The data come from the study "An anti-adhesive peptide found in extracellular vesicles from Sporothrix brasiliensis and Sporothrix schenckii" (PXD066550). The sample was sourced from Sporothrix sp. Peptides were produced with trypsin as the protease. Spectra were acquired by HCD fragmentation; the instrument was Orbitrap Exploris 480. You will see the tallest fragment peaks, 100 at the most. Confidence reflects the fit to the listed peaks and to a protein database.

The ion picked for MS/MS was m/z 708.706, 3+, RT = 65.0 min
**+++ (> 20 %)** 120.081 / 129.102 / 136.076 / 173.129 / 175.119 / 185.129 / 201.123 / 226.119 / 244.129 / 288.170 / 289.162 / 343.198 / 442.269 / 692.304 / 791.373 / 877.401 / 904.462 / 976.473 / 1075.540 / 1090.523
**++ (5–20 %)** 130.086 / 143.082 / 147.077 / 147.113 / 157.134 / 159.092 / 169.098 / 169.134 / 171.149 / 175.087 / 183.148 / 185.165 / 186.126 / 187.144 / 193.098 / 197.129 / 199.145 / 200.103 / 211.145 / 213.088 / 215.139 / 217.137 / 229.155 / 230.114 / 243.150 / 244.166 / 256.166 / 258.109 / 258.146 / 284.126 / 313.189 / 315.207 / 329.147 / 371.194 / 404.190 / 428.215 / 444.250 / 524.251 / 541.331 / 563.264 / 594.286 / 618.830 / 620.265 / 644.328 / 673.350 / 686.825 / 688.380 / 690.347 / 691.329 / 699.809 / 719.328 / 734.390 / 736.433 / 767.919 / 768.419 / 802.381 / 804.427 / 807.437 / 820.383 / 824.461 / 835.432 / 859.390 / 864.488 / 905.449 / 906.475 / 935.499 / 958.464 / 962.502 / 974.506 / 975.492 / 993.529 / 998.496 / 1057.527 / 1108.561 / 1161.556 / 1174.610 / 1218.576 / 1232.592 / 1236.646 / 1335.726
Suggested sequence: LSEM[Oxidation]LAQVKDEQSYIVVR
Certainty: 90%
Alternative assignments: -
Precursor neutral mass: 2123.096 Da
Identified fragments:
mz,ion
136.076,imm. Y
173.129,a2
175.119,y1
201.123,b2
618.830,y10++
736.433,y6
767.919,y13++
768.419,y13++ isotope
824.461,y14++
864.488,y7
962.502,y16++
975.492,b17++
993.529,y8
1108.561,y9
1236.646,y10
1335.726,y11